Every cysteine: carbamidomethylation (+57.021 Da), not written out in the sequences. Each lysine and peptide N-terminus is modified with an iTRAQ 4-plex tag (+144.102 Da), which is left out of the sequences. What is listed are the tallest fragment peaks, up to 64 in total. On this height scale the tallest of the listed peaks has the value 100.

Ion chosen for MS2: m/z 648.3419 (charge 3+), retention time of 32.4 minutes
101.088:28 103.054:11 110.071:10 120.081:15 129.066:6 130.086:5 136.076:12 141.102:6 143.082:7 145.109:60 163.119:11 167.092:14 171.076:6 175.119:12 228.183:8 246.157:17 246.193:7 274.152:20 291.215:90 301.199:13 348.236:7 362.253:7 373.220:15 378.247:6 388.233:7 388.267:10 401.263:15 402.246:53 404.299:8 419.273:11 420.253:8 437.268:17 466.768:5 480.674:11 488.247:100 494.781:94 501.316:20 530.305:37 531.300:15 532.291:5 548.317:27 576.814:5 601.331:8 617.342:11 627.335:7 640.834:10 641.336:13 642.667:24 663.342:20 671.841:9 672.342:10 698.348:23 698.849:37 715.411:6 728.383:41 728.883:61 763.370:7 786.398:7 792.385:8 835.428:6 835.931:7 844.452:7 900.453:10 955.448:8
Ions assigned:
ion	m/z
Y immonium	136.076
intact tag	145.109
a1	246.157
b1	274.152
y1	291.215
b2	373.220
KD internal	388.233
y2-H2O	401.263
y2-NH3	402.246
y2	419.273
b5++	437.268
b3	488.247
b6++	494.781
DLK internal	501.316
y3-H2O	530.305
y3	548.317
b4	601.331
b8++	640.834
b8++ iso1	641.336
precursor-NH3+++	642.667
y4	663.342
y8++	671.841
y8++ iso1	672.342
b9++	698.348
b9++ iso1	698.849
y9++	728.383
y9++ iso1	728.883
y5	792.385
y11++	835.428
y11++ iso1	835.931
y6	955.448
Call: EVDLKDYEDQ[+0.9840]QK, 90%
Modified residues: deamidation on Q10
Precursor mass error: +7.3 ppm
Share of listed intensity explained: 75%
Cleavages seen: 11 of 11
From protein: Fibrinogen alpha chain (FGA, P02671)
Measured neutral mass: 1942.004 Da

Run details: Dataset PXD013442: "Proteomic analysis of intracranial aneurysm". The sample was obtained from Homo sapiens. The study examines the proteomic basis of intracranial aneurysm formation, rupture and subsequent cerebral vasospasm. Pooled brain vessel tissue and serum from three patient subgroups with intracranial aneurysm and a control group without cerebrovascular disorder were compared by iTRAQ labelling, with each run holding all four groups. Experimental condition: material: brain vessel tissue; groups in itraq mix: control and three intracranial aneurysm subgroups (pooled). Proteins were subjected to digestion with trypsin. Tandem mass spectra were obtained on LTQ Orbitrap by means of HCD fragmentation.